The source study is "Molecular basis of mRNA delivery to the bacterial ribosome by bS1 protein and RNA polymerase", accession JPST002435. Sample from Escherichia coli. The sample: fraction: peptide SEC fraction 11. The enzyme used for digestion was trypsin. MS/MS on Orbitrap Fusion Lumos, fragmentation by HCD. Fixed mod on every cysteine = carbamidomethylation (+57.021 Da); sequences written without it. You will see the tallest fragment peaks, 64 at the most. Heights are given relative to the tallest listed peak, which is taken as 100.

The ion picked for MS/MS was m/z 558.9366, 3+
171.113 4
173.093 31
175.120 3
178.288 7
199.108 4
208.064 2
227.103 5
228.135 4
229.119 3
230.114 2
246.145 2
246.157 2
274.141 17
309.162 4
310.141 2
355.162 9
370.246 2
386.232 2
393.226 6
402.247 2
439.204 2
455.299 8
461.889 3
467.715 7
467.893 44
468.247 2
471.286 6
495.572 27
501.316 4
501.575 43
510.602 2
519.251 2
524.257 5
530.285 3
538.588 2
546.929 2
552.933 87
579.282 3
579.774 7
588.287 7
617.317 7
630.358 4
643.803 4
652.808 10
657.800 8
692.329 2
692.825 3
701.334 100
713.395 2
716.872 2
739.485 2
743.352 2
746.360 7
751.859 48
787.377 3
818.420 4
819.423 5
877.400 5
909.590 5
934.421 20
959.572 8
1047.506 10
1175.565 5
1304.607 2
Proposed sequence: TATPEQLGMESHFAR (confidence 99%)
Modified residues: none; Elemental formula: C71H111N21O24S; Calculated mass: 1673.7832 Da; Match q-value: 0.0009; Protein: RNA polymerase-associated protein RapA (rapA, P60241); Location: 313-327; Protein's organism: Escherichia coli; Neutral mass: 1673.788 Da
Labelled peaks: y1 +R at 175.120; y2 +A at 246.157; y3 +F at 393.226; y4 +H at 530.285; y5 +S at 617.317; y5^2 at 309.162; y6 +E at 746.360; y7 +M at 877.400; y7^2 at 439.204; y8 +G at 934.421; y8^2 at 467.715; y9 +L at 1047.506; y9^2 at 524.257; y10 +Q at 1175.565; y10^2 at 588.287; y11 +E at 1304.607; y11^2 at 652.808; y12^2 +P at 701.334; y12^3 at 467.893; y13^2 +T at 751.859; y13^3 at 501.575; y14^2 +A at 787.377; b2 +TA at 173.093; b3 +T at 274.141; y10-18^2 at 579.282; y10-17^2 at 579.774; y11-18^2 at 643.803; y12-18^2 at 692.329; y12-17^2 at 692.825; y13-17^2 at 743.352; a3 at 246.145; parent-18^3 at 552.933; internal LG at 171.113; internal TP at 199.108; internal PE at 227.103; internal PEQ at 355.162; internal PEQL at 468.247